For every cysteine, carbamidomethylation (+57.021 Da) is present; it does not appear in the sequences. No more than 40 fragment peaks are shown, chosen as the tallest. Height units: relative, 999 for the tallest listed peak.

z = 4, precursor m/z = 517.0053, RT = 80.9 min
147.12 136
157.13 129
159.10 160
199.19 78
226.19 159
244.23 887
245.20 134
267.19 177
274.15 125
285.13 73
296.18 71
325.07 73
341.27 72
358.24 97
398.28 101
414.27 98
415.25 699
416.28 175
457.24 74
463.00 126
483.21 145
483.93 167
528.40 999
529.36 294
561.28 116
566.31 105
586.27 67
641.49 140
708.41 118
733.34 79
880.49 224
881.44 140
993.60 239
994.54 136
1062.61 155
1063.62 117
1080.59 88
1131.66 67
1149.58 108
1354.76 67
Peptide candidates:
* FFEHFGDLSSADAILGNPK | high
PTMs: none
Chemical formula: C95H137N23O29
Calculated monoisotopic mass: 2063.9953 Da
Intensity explained: 76%
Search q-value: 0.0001
Precursor neutral mass: 2063.992 Da
Order taken from the database: F1-H4, G6-D7, S10-A11, D12-A13
Peak labels: [(528.40, "y5"), (244.23, "y2"), (415.25, "y4"), (529.36, "y5 13C"), (993.60, "b8"), (880.49, "b7"), (267.19, "a2"), (416.28, "y4 13C"), (226.19, "y2-18"), (1062.61, "b9-18"), (881.44, "b7 13C"), (641.49, "y6"), (147.12, "y1"), (994.54, "b8 13C"), (708.41, "b5"), (1063.62, "b9-18 13C"), (561.28, "b4"), (1149.58, "b10-18"), (398.28, "y4-17"), (414.27, "y8^2+"), (358.24, "y3"), (1080.59, "b9"), (341.27, "y3-17")]

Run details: The proteins underwent trypsin digestion. Fragmentation = HCD. Fragment masses are of low resolution, good to about 0.5 m/z.